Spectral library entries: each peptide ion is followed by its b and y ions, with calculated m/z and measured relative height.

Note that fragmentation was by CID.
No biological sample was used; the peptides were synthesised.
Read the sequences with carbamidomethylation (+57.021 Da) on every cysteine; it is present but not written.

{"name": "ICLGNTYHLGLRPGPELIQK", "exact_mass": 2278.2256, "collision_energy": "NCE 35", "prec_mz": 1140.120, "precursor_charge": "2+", "mass_to_charge": [387.206, 388.255, 444.228, 501.340, 558.270, 565.277, 604.362, 630.382, 659.318, 727.435, 729.433, 748.396, 784.456, 810.965, 822.381, 825.433, 861.489, 881.509, 889.954, 918.510, 946.496, 947.021, 959.440, 1003.038, 1003.563, 1037.610, 1067.067, 1072.524, 1083.578, 1129.546, 1150.694, 1207.716, 1242.630, 1320.800, 1398.731, 1457.859, 1495.784, 1552.805, 1620.922, 1649.858, 1721.970, 1778.901, 1836.013, 1891.985, 1893.034], "h": [15, 24, 7, 63, 11, 8, 7, 2, 26, 59, 45, 4, 52, 67, 23, 23, 82, 609, 119, 90, 465, 465, 420, 834, 834, 362, 999, 586, 207, 69, 90, 990, 274, 473, 729, 533, 11, 77, 187, 7, 82, 102, 12, 41, 71], "assignment": ["b3", "y3", "b4", "y4", "b5", "b10++", "y11++", "y5", "b6", "y6", "y13++", "b13++", "y7", "y14++", "b7", "b15++", "y15++", "y8", "b16++", "y16++", "b17++", "y17++", "b8", "b18++", "y18++", "y9", "b19++", "b9", "y19++", "b10", "y10", "y11", "b11", "y12", "b12", "y13", "b13", "b14", "y14", "b15", "y15", "b16", "y16", "b17", "y17"]}

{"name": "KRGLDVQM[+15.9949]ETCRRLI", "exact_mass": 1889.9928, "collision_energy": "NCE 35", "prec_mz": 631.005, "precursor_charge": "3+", "mass_to_charge": [201.147, 228.158, 245.186, 279.198, 285.203, 335.206, 342.225, 359.213, 399.235, 401.287, 409.737, 455.309, 472.753, 474.258, 537.274, 547.776, 557.388, 570.336, 611.805, 661.339, 669.404, 717.419, 718.853, 775.395, 797.463, 803.906, 818.466, 880.456, 881.956, 944.498, 947.509, 1073.541, 1094.545, 1174.589, 1334.619], "h": [12, 21, 30, 30, 65, 10, 14, 41, 31, 66, 336, 36, 41, 84, 68, 58, 169, 999, 130, 941, 68, 47, 54, 68, 157, 385, 26, 50, 119, 46, 17, 38, 2, 3, 2], "assignment": ["y3++", "b4++", "y2", "y4++", "b2", "b6++", "b3", "y5++", "b7++", "y3", "y6++", "b4", "b8++", "y7++", "b9++", "y8++", "y4", "b5", "y9++", "y10++", "b6", "y5", "y11++", "y12++", "b7", "y13++", "y6", "b14++", "y14++", "b8", "y7", "b9", "y8", "b10", "b11"]}

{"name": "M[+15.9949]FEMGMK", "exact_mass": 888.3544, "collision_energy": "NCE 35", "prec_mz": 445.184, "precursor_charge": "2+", "mass_to_charge": [147.113, 278.153, 295.111, 298.133, 335.175, 424.154, 466.215, 555.194, 595.258, 612.216, 742.326, 743.256], "h": [205, 149, 365, 52, 414, 274, 501, 55, 999, 151, 288, 250], "assignment": ["y1", "y2", "b2", "y5++", "y3", "b3", "y4", "b4", "y5", "b5", "y6", "b6"]}

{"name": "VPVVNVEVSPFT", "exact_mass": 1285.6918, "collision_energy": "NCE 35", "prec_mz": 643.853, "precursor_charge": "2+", "mass_to_charge": [197.128, 267.134, 296.197, 364.187, 395.265, 451.219, 509.308, 550.287, 608.377, 679.330, 737.419, 778.398, 836.488, 892.441, 923.520, 991.509, 1020.572, 1090.578, 1167.641, 1187.631], "h": [5, 66, 32, 666, 31, 942, 120, 79, 329, 251, 132, 73, 999, 37, 783, 42, 10, 5, 112, 1], "assignment": ["b2", "y2", "b3", "y3", "b4", "y4", "b5", "y5", "b6", "y6", "b7", "y7", "b8", "y8", "b9", "y9", "b10", "y10", "b11", "y11"]}

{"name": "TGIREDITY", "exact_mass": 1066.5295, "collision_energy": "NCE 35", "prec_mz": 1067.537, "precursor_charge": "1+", "mass_to_charge": [396.213, 428.262, 511.240, 557.304, 640.282, 672.331, 785.415, 796.384, 886.463, 909.468, 966.489], "h": [2, 81, 4, 63, 4, 999, 173, 33, 128, 36, 25], "assignment": ["y3", "b4", "y4", "b5", "y5", "b6", "b7", "y6", "b8", "y7", "y8"]}

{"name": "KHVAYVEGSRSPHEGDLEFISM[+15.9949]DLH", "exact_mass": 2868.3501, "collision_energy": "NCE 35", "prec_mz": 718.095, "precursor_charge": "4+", "mass_to_charge": [233.471, 266.115, 266.161, 269.161, 300.169, 309.631, 324.503, 365.230, 366.173, 384.188, 405.547, 414.224, 436.267, 437.898, 439.707, 483.585, 486.251, 504.229, 520.233, 526.599, 531.223, 545.606, 552.584, 560.771, 564.301, 583.948, 599.330, 607.817, 618.255, 618.284, 621.643, 646.795, 656.344, 664.657, 681.646, 698.398, 711.316, 724.660, 724.873, 731.339, 757.683, 780.385, 789.395, 812.038, 817.905, 827.441, 828.372, 835.717, 867.739, 868.739, 878.408, 914.426, 949.939, 971.495, 996.482, 1007.450, 1021.965, 1070.016, 1086.487, 1120.534, 1127.596, 1136.021, 1170.074, 1214.628, 1217.553, 1235.561, 1253.071, 1292.583, 1301.106, 1302.605, 1311.680, 1421.625, 1448.739], "h": [16, 21, 21, 91, 6, 42, 1, 8, 26, 34, 4, 14, 14, 2, 62, 23, 7, 15, 10, 21, 79, 20, 15, 19, 4, 165, 15, 38, 618, 618, 489, 31, 94, 971, 254, 76, 25, 54, 54, 264, 22, 111, 25, 35, 25, 58, 50, 142, 562, 440, 396, 999, 19, 7, 359, 180, 11, 313, 28, 68, 26, 7, 3, 1, 6, 12, 33, 21, 11, 3, 2, 2, 2], "assignment": ["b6+++", "y4++", "b2", "y2", "b5++", "y5++", "b9+++", "b3", "y6++", "y3", "b11+++", "b7++", "b4", "b12+++", "y7++", "b13+++", "b9++", "y8++", "y13+++", "b14+++", "y4", "b15+++", "y14+++", "y9++", "b10++", "b16+++", "b5", "b11++", "y5", "y10++", "b17+++", "y11++", "b12++", "b18+++", "y18+++", "b6", "y12++", "y19+++", "b13++", "y6", "y20+++", "b21+++", "b14++", "y21+++", "b15++", "b7", "y14++", "y22+++", "b23+++", "y23+++", "y7", "y24+++", "y16++", "b9", "b18++", "y8", "y18++", "b19++", "y19++", "y9", "b10", "y20++", "b21++", "b11", "y21++", "y10", "y22++", "y11", "b23++", "y23++", "b12", "y12", "b13"]}